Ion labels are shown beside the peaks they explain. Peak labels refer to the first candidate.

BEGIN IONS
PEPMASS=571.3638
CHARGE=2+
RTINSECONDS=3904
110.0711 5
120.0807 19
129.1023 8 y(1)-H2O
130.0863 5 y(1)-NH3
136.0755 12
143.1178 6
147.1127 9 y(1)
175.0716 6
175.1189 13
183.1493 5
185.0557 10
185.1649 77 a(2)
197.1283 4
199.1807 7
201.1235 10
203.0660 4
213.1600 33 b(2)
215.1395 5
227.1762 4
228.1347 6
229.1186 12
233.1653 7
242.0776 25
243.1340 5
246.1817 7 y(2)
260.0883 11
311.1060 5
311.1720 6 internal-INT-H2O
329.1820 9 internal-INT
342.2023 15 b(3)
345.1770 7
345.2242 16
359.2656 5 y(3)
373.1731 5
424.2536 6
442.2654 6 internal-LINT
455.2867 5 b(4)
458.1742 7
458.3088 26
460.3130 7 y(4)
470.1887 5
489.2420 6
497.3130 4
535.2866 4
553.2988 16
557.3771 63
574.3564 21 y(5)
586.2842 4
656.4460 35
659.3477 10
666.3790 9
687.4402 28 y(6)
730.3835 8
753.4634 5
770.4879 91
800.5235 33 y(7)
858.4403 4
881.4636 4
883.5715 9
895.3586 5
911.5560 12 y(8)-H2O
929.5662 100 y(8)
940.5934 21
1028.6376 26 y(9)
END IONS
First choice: IVELINTIVK (0.99)
Formula: C53H96N12O15
Calculated mass: 1140.7118 Da
Mass error: +1.1 ppm
Bonds covered: 9 of 9
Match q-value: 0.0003
Observed mass: 1140.713 Da
Another precursor seems to contribute: DSGLNVVIGLR, charge 2, m/z 571.83; its peaks: 175.1189 y(1), 203.0660 b(2), 260.0883 b(3), 345.2242 y(3), 373.1731 b(4), 458.3088 y(4), 557.3771 y(5), 586.2842 b(6), 656.4460 y(6), 770.4879 y(7), 883.5715 y(8), 940.5934 y(9)

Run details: Digestion of the proteins employed trypsin. Note that the instrument was Orbitrap Exploris 480.